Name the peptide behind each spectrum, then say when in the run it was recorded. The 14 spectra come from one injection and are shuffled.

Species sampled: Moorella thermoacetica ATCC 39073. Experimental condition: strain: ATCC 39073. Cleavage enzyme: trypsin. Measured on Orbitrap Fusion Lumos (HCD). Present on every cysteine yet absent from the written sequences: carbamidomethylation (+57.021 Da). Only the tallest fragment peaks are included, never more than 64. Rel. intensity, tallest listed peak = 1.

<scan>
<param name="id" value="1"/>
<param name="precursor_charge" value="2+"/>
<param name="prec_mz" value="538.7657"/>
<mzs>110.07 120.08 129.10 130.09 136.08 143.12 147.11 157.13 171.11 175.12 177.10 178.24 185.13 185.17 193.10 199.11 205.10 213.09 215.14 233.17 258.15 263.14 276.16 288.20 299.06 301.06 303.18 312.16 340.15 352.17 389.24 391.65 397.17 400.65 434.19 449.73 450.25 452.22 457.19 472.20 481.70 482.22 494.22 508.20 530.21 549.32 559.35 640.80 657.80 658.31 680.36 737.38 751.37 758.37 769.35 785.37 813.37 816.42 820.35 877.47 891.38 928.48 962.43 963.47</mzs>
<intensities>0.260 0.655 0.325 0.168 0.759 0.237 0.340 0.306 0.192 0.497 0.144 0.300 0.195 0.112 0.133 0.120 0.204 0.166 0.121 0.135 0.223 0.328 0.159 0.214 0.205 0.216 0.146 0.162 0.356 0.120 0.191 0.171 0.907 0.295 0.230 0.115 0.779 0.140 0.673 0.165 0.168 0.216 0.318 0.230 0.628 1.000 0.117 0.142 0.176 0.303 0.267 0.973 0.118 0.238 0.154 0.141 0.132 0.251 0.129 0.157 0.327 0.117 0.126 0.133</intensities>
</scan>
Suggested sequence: (-17.03)-QEVGMVFQR (99%)
Marked peaks:
- 120.08: imm F
- 175.12: y1
- 213.09: a2
- 303.18: y2
- 312.16: a3
- 340.15: b3
- 397.17: b4
- 450.25: y3
- 549.32: y4
- 680.36: y5
- 737.38: y6
Eluted at 78.6 min

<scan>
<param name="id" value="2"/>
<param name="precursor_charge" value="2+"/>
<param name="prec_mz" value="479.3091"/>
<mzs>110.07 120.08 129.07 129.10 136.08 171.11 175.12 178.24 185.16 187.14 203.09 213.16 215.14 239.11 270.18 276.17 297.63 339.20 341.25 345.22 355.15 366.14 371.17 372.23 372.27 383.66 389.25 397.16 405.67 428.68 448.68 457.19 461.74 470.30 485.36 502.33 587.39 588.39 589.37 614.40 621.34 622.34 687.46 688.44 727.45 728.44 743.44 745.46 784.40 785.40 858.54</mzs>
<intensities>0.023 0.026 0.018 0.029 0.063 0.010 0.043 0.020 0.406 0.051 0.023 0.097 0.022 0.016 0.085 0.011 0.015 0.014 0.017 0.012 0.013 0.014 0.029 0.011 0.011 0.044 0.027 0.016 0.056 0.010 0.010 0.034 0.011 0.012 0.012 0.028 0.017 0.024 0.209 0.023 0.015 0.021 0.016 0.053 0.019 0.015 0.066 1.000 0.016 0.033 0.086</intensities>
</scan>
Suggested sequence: VIGVSLLTR (99%)
Marked peaks:
- 171.11: int IG
- 175.12: y1
- 185.16: a2
- 187.14: int LT-CO
- 213.16: b2
- 215.14: int LT
- 270.18: b3
- 276.17: y2
- 372.23: y3-NH3
- 389.25: y3
- 470.30: prec-H2O++
- 502.33: y4
- 589.37: y5
- 688.44: y6
- 727.45: y7-H2O
- 728.44: y7-NH3
- 745.46: y7
- 858.54: y8
Eluted at 64.2 min

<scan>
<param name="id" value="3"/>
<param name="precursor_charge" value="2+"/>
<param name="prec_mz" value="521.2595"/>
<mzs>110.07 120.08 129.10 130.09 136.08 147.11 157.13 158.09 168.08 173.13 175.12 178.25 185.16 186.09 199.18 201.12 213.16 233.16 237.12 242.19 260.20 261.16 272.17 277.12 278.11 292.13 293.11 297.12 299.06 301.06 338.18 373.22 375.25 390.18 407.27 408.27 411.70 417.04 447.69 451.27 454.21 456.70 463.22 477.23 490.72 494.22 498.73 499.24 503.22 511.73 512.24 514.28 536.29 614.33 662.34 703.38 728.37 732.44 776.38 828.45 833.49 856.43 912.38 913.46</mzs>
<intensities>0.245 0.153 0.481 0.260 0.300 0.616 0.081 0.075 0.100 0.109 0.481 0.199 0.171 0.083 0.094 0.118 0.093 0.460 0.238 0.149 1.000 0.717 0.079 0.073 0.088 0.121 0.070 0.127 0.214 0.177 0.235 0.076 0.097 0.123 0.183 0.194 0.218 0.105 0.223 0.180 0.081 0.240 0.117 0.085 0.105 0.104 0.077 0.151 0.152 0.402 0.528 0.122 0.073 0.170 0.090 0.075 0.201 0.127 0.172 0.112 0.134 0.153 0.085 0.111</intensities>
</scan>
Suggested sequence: QGQNYLYR (99%)
Marked peaks:
- 136.08: imm Y
- 158.09: a2
- 168.08: b2-H2O
- 175.12: y1
- 186.09: b2
- 297.12: b3-NH3
- 338.18: y2
- 451.27: y3
- 614.33: y4
- 728.37: y5
- 856.43: y6
- 913.46: y7
Eluted at 28.3 min

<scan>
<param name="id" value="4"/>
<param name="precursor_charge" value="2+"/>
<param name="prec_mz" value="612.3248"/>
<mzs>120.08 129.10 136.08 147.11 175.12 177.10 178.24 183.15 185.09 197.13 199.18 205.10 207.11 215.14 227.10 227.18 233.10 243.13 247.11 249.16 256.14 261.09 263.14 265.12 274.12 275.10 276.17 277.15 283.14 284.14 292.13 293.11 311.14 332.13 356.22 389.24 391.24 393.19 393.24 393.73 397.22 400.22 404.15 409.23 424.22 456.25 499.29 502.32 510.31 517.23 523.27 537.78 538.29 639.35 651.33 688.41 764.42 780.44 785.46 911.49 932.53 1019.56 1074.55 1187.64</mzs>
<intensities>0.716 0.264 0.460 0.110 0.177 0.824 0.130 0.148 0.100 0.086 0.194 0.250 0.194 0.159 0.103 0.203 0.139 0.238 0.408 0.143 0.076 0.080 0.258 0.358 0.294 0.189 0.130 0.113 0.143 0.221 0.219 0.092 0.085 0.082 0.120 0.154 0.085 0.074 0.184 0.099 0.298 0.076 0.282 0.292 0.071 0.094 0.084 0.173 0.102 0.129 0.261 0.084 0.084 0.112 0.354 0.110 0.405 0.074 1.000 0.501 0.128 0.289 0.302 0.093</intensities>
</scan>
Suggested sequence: GFSFPWLLEK (99%)
Marked peaks:
- 120.08: imm F
- 129.10: y1-H2O
- 147.11: y1
- 177.10: a2
- 205.10: b2
- 274.12: b3-H2O
- 292.13: b3
- 356.22: int LLE
- 389.24: y3
- 397.22: int PWL
- 502.32: y4
- 510.31: int PWLL
- 639.35: int PWLLE
- 688.41: y5
- 785.46: y6
- 932.53: y7
- 1019.56: y8
Likely also present: EYELLLYFLQNPHR, charge 3, m/z 612.33; its peaks: y1 175.12, y3 409.23, y4 523.27, y5 651.33, y6 764.42, y7 911.49, y8 1074.55, y9 1187.64
Eluted at 105.7 min

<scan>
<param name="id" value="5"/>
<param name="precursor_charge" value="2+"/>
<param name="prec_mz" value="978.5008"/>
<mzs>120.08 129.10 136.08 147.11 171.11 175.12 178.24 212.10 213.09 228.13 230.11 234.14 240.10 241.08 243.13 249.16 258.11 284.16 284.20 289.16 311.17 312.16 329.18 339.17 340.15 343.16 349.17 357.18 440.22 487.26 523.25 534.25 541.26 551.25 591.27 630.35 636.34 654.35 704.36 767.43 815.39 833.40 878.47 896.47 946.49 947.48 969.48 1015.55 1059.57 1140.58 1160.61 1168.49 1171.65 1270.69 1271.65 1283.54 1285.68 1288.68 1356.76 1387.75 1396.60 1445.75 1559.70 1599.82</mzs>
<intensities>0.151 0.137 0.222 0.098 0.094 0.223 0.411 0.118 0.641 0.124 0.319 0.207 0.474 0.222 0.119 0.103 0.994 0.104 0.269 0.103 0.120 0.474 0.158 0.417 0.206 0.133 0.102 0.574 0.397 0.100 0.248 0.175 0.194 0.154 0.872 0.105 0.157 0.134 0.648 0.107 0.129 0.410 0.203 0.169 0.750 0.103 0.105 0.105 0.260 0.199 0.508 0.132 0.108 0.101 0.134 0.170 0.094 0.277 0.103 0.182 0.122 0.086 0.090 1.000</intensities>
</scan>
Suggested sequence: QEVPDVQTILEIGGQDSK (99%)
Marked peaks:
- 129.10: y1-H2O
- 147.11: y1
- 171.11: int IG
- 213.09: int PD
- 228.13: int VQ
- 230.11: a2
- 234.14: y2
- 240.10: b2-H2O
- 241.08: b2-NH3
- 243.13: int LE
- 258.11: b2
- 312.16: int VPD
- 329.18: a3
- 339.17: b3-H2O
- 340.15: b3-NH3
- 343.16: int DVQ
- 349.17: y3
- 357.18: b3
- 440.22: int PDVQ
- 534.25: y5
- 541.26: int PDVQT
- 551.25: b5-H2O
- 591.27: y6
- 704.36: y7
- 815.39: y8-H2O
- 833.40: y8
- 946.49: y9
- 969.48: prec-H2O++
- 1059.57: y10
- 1160.61: y11
- 1271.65: y12-NH3
- 1288.68: y12
- 1387.75: y13
- 1599.82: y15
Eluted at 97.4 min

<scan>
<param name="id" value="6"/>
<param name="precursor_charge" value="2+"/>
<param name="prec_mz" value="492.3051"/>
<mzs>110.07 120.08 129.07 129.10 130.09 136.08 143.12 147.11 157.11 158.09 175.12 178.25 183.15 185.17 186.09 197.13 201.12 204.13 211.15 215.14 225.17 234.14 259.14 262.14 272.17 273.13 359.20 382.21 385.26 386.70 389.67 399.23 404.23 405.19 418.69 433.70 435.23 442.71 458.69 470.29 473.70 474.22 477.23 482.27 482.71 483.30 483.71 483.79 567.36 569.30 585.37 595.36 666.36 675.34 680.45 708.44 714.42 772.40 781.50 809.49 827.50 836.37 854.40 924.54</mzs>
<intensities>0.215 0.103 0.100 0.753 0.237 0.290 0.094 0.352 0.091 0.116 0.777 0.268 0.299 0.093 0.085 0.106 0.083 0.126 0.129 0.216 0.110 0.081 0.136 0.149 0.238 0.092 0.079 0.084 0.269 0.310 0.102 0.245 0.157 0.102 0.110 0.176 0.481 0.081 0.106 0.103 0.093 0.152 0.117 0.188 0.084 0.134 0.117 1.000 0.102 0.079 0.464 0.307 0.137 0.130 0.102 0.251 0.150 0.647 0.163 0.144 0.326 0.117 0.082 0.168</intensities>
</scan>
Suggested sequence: RLEPVLTR (99%)
Marked peaks:
- 157.11: y1-H2O
- 158.09: y1-NH3
- 175.12: y1
- 259.14: y2-NH3
- 382.21: b3-NH3
- 399.23: b3
- 483.30: prec-H2O++
- 483.79: prec-NH3++
- 567.36: y5-H2O
- 585.37: y5
- 595.36: b5
- 680.45: a6
- 708.44: b6
- 714.42: y6
- 781.50: a7
- 809.49: b7
- 827.50: y7
Eluted at 21.3 min

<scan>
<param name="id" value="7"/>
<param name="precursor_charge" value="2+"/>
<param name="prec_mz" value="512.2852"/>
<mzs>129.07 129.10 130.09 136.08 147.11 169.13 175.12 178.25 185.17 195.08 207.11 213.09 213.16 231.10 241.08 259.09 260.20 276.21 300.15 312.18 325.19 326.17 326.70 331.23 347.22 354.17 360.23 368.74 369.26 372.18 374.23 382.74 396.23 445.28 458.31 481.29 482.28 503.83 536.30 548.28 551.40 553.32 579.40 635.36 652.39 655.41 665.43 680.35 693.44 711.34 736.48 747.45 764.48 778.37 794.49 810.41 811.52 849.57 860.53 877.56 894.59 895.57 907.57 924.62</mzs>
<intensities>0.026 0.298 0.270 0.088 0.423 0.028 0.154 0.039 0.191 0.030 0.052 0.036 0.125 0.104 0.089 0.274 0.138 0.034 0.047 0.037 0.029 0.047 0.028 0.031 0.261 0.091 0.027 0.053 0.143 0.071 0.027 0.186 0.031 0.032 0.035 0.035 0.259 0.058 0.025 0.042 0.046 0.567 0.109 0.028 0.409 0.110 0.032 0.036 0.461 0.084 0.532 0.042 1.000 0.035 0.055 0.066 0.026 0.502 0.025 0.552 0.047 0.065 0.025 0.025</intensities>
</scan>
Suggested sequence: EEIVAGLHR (99%)
Marked peaks:
- 175.12: y1
- 231.10: a2
- 241.08: b2-H2O
- 259.09: b2
- 312.18: y2
- 326.70: y6++
- 354.17: b3-H2O
- 372.18: b3
- 482.28: y4
- 536.30: y5-NH3
- 553.32: y5
- 635.36: y6-NH3
- 652.39: y6
Likely also present: VLRPINALK, charge 2, m/z 512.34; its peaks: y1 147.11, b2 213.16, y2 260.20, y3 331.23, b3 369.26, y4 445.28, b5 579.40, y6 655.41, b6 693.44, b7 764.48, b8 877.56
Eluted at 24.6 min

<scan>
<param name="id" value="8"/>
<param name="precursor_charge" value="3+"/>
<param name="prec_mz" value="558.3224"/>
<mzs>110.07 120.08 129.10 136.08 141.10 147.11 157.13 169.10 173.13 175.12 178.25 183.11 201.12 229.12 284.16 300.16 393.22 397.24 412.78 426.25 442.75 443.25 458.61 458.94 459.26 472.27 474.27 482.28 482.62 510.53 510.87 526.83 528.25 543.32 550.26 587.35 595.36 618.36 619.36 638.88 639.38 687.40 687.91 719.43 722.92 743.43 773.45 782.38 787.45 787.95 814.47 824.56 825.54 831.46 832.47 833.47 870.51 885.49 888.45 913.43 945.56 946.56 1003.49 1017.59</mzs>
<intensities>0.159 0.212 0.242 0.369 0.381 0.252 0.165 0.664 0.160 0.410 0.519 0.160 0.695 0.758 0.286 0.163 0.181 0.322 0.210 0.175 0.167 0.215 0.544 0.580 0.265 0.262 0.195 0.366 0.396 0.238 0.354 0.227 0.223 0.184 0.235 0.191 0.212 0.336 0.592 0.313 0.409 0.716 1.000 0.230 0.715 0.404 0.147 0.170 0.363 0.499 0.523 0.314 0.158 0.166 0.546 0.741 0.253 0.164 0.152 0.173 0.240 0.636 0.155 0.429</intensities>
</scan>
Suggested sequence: VEAPSHLDGILLRPR (99%)
Marked peaks:
- 110.07: imm H
- 175.12: y1
- 201.12: a2
- 229.12: b2
- 300.16: b3
- 412.78: y7++
- 458.61: y12+++
- 458.94: y12+++ 13C
- 482.28: y13+++
- 482.62: y13+++ 13C
- 526.83: y9++
- 550.26: int PSHLD
- 595.36: y10++
- 638.88: y11++
- 639.38: y11++ 13C
- 687.40: y12++
- 687.91: y12++ 13C
- 722.92: y13++
- 787.45: y14++
- 787.95: y14++ 13C
- 824.56: y7
Eluted at 50.5 min

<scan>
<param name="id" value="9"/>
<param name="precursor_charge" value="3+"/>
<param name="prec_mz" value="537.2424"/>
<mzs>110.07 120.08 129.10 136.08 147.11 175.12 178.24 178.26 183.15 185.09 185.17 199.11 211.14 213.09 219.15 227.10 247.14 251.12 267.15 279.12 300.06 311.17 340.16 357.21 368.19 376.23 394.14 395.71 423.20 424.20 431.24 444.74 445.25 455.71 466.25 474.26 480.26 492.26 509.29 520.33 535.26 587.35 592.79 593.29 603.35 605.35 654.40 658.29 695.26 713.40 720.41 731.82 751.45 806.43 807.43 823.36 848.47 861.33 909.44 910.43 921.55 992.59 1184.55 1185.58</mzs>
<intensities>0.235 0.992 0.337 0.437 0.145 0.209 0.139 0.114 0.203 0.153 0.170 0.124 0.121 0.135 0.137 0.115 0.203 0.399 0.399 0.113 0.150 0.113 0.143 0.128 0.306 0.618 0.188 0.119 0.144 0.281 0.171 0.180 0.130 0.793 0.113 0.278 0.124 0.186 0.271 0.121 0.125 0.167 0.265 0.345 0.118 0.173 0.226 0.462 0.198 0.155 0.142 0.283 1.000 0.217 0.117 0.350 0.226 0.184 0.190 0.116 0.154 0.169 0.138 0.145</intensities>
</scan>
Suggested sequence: FFMDFVKDESCGK (90%)
Marked peaks:
- 120.08: imm F
- 129.10: y1-H2O
- 147.11: y1
- 267.15: a2
- 394.14: int FMD
- 535.26: y9++
- 658.29: y11++
- 695.26: y6
- 731.82: y12++
- 823.36: y7
Eluted at 75.3 min

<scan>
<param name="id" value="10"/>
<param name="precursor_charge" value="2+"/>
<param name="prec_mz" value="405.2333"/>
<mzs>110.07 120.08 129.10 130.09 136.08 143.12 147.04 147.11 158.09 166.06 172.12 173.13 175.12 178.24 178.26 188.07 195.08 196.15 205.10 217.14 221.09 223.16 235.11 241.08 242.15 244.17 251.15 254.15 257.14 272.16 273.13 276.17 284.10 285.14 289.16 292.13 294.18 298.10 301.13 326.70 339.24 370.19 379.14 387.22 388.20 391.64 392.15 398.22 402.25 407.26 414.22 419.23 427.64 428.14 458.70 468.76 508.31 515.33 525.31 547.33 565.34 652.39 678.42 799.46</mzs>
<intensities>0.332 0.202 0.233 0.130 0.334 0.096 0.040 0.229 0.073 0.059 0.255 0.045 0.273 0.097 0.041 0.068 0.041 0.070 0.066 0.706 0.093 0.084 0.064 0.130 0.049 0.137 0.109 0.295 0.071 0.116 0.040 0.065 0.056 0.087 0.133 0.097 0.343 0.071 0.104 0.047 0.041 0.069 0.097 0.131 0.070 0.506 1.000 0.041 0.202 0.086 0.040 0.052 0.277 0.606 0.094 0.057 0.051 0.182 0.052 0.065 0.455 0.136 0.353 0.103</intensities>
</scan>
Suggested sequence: MLGTLFK (99%)
Marked peaks:
- 120.08: imm F
- 129.10: y1-H2O
- 130.09: y1-NH3
- 147.11: y1
- 217.14: a2
- 254.15: int LGT-H2O
- 272.16: int LGT
- 276.17: y2-H2O
- 294.18: y2
- 407.26: y3
- 419.23: int GTLF
- 508.31: y4
- 547.33: y5-H2O
- 565.34: y5
- 678.42: y6
Eluted at 58.6 min

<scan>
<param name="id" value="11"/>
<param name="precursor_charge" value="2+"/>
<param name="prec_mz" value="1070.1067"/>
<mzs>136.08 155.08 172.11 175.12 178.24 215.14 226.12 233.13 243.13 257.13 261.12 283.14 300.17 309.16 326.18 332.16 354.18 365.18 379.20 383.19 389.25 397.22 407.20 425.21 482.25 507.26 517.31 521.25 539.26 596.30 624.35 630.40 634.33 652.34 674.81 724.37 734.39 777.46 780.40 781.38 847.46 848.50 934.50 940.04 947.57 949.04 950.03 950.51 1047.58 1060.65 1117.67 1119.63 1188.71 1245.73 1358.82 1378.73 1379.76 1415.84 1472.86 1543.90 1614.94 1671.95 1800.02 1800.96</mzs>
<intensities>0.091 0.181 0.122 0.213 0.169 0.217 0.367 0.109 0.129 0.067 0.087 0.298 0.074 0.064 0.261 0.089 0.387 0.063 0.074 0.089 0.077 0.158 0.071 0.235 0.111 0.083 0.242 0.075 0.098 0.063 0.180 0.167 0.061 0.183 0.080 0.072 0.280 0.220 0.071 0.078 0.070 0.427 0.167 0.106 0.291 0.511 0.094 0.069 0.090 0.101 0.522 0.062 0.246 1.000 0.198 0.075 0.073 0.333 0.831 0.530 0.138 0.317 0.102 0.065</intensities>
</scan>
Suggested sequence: ELPGAGAAGGLGAGLVAFLGATLR (90%)
Marked peaks:
- 155.08: int PG
- 175.12: y1
- 215.14: a2
- 226.12: int PGA
- 243.13: b2
- 257.13: int GAGA
- 283.14: int PGAG
- 354.18: int PGAGA
- 379.20: b4-H2O
- 389.25: y3
- 425.21: int PGAGAA
- 507.26: b6-H2O
- 517.31: y5
- 596.30: b7
- 630.40: y6
- 777.46: y7
- 781.38: b10
- 848.50: y8
- 940.04: y22-H2O++
- 947.57: y9
- 949.04: y22++
- 1060.65: y10
- 1117.67: y11
- 1188.71: y12
- 1245.73: y13
- 1358.82: y14
- 1415.84: y15
- 1472.86: y16
- 1543.90: y17
- 1614.94: y18
- 1671.95: y19
- 1800.02: y21
Eluted at 107.9 min

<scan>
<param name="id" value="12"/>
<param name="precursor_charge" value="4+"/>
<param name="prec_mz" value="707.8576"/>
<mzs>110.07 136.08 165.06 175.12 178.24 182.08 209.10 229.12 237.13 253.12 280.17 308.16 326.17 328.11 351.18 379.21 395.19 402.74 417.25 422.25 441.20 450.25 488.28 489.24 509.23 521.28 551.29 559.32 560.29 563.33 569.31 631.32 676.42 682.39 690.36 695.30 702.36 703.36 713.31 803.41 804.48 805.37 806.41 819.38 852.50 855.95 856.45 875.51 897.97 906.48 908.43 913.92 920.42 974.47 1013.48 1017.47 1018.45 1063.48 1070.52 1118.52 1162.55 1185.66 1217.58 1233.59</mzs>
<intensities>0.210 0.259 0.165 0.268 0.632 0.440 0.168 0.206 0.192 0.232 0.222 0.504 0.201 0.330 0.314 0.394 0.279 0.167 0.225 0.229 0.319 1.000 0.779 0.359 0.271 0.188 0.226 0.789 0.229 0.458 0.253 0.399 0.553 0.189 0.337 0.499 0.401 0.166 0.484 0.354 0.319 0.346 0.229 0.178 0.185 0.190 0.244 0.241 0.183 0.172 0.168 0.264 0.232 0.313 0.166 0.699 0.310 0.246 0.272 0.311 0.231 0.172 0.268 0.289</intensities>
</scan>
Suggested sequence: GGVHVLIQAQSTPDHAVTPDDMAALER (99%)
Marked peaks:
- 110.07: imm H
- 175.12: y1
- 209.10: int HA
- 237.13: int VH
- 280.17: y5++
- 328.11: int PDD
- 351.18: b4
- 402.74: b8++
- 417.25: y3
- 422.25: a5
- 450.25: b5
- 488.28: y4
- 509.23: y9++
- 559.32: y5
- 563.33: b6
- 676.42: b7
- 690.36: y6
- 702.36: b14++
- 703.36: prec-H2O++++
- 804.48: b8
- 806.41: b16++
- 819.38: y15++
- 855.95: b17++
- 856.45: b17++ 13C
- 875.51: b9
- 897.97: b18-NH3++
- 906.48: b18++
- 920.42: y8
- 1017.47: y9
- 1118.52: y10
- 1162.55: b23-NH3++
- 1217.58: y11
Eluted at 66.4 min

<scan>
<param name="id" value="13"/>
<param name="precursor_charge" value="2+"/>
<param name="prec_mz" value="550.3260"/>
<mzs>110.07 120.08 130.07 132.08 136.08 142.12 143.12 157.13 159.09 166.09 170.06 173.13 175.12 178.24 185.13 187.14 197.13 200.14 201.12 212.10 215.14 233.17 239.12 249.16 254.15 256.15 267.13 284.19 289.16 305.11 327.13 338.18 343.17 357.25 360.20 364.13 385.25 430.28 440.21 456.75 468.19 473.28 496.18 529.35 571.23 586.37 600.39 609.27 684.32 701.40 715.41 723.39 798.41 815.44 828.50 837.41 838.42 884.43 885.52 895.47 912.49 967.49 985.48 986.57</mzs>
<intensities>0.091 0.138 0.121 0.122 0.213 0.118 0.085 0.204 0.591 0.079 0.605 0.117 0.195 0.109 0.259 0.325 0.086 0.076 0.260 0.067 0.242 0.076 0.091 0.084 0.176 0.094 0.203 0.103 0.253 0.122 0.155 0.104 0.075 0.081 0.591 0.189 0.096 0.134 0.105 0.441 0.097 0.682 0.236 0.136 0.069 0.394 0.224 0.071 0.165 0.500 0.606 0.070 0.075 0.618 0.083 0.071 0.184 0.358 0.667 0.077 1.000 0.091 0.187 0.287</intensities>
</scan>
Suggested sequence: ITGIDAVAALR (99%)
Marked peaks:
- 175.12: y1
- 187.14: a2
- 197.13: b2-H2O
- 215.14: b2
- 254.15: b3-H2O
- 357.25: a4
- 385.25: b4
- 430.28: y4
- 529.35: y5
- 600.39: y6
- 715.41: y7
- 828.50: y8
- 885.52: y9
- 986.57: y10
Likely also present: WPNDLLAGGR, charge 2, m/z 549.79; its peaks: y3 289.16, y4 360.20, y5 473.28, y6 586.37, y7 701.40, y8 815.44, y9 912.49
Eluted at 68.0 min

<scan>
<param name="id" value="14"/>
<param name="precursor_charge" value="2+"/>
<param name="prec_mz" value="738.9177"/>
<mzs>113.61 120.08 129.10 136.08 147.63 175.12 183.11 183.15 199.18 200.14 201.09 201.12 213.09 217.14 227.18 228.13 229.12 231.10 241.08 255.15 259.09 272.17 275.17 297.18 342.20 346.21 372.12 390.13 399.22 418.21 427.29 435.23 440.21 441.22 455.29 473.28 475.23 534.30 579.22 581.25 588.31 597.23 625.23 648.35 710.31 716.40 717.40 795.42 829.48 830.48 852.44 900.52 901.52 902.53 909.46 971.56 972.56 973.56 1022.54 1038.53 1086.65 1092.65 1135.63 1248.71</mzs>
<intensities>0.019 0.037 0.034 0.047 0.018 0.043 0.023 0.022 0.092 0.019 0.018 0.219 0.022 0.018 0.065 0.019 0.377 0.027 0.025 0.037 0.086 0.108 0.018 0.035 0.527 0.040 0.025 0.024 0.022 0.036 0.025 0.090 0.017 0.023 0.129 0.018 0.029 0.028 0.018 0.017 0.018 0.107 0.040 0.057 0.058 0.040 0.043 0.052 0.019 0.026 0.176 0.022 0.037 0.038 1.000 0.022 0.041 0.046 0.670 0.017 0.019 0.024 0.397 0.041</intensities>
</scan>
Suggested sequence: DLIILGGFNVYPR (99%)
Marked peaks:
- 120.08: imm F
- 136.08: imm Y
- 175.12: y1
- 199.18: int LI-CO
- 201.12: a2
- 227.18: int LI
- 228.13: int LGG
- 229.12: b2
- 255.15: y2-NH3
- 272.17: y2
- 342.20: b3
- 418.21: y3-NH3
- 427.29: a4
- 435.23: y3
- 455.29: b4
- 534.30: y4
- 648.35: y5
- 795.42: y6
- 829.48: b8
- 852.44: y7
- 909.46: y8
- 1022.54: y9
- 1135.63: y10
- 1248.71: y11
Likely also present: EEMLAAIAEAVAAGK, charge 2, m/z 737.38; its peaks: b2 259.09, y3 275.17, y4 346.21, b3 390.13, y8 716.40
Eluted at 105.9 min